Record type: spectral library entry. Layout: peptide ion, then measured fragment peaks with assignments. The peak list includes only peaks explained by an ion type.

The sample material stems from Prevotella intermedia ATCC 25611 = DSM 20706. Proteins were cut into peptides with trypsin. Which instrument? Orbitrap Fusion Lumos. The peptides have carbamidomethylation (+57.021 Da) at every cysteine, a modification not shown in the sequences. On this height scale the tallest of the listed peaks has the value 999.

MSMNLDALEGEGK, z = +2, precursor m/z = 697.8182
818.389: 999 <y8>
1045.515: 608 <y10>
104.053: 549 <imm(M)>
703.362: 480 <y7>
931.472: 465 <y9>
390.199: 435 <y4>
219.080: 400 <b2>
519.241: 378 <y5>
191.085: 349 <a2>
632.325: 269 <y6>
1263.587: 268 <y12>
204.134: 247 <y2>
1176.555: 232 <y11>
332.110: 205 <b3-18>
246.091: 187 <int. MN>
201.069: 160 <b2-18>
333.123: 136 <int. SMN>
464.163: 124 <b4>
1028.491: 108 <y10-17>
501.231: 103 <y5-18>
577.248: 82 <b5>
1246.564: 70 <y12-17>
447.137: 65 <b4-17>
446.207: 60 <int. SMNL>
129.102: 59 <y1-18>
228.134: 59 <int. NL>
800.378: 52 <y8-18>
300.155: 51 <int. LDA>
200.139: 51 <int. NL-28>
549.253: 48 <a5>
350.121: 47 <b3>
315.166: 46 <y3-18>
429.198: 46 <int. DALE>
333.177: 44 <y3>
1159.530: 44 <y11-17>
414.199: 42 <int. NLDA>
147.113: 41 <y1>
359.175: 39 <int. MNL>
436.169: 38 <a4>
560.221: 36 <b5-17>
1245.577: 35 <y12-18>
186.124: 33 <y2-18>
218.096: 31 <int. MN-28>
474.203: 29 <int. MNLD>
187.071: 27 <int. DA>
343.161: 27 <int. NLD>
675.249: 26 <b6-17>
Estimated confidence: 0.99